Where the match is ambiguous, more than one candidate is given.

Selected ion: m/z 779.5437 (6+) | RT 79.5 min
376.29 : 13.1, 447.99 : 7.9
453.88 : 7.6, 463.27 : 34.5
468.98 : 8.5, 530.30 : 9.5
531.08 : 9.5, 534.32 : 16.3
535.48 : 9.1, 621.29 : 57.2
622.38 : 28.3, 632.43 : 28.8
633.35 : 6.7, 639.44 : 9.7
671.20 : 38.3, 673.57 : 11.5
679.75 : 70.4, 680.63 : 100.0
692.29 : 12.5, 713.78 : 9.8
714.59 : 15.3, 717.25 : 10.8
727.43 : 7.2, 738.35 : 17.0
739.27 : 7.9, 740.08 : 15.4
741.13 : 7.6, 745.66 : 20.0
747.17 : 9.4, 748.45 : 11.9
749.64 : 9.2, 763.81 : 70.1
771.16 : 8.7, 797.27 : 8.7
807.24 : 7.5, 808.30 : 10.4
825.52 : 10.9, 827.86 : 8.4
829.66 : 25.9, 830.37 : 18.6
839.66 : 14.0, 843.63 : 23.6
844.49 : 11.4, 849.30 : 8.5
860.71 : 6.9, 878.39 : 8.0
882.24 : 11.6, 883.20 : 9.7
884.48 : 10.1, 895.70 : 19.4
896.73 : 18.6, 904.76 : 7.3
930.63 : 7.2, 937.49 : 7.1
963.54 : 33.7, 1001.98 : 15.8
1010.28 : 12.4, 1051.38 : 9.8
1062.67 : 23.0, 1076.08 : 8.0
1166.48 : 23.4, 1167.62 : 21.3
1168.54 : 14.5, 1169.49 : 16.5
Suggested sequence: [TMT6plex]-AFDEDEDDPYVPMRPGVATPLVSSSDYMPMAPQNVSASK[TMT6plex] [highly likely]
Mods: a TMT 6/10/11-plex tag on the N-terminus and a TMT 6/10/11-plex tag on K39 | Chemical formula: C198[13C]8H317N47[15N]2O68S3 | Monoisotopic mass: 4671.2225 Da | Matched intensity: 29% | Bond coverage: 12 of 38 | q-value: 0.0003 | From protein: Insulin receptor substrate 4 (IRS4, O14654) | Protein positions: 691-729 | Organism: Homo sapiens | Residues the ladder does not order: A1-E4, E6-D7, P9-T19, P20-S25, D26-M28, P29-A31, P32-V35
Ion assignments:
376.29  y1
463.27  y2
534.32  y3
621.29  y4
530.30  y8²⁺
679.75  y11²⁺
884.48  y14²⁺
1169.49  y20²⁺
692.29  b4
807.24  b5
1051.38  b7
1166.48  b8
622.38  y4 M+1
1167.62  b8 M+1

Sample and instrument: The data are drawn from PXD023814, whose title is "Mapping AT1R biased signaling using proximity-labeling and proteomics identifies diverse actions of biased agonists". The sample is from Homo sapiens. Conditions of this sample: material: cells (streptavidin-enriched proximity-labeled proteins); genotype: doxycycline-inducible AT1R-APEX overexpression; extract: biotin-streptavidin enrichment; method: TMT multiplexed labeling, Orbitrap. Proteins were digested with trypsin. Fragmentation method: CID. Fragment masses are of low resolution, good to about 0.5 m/z.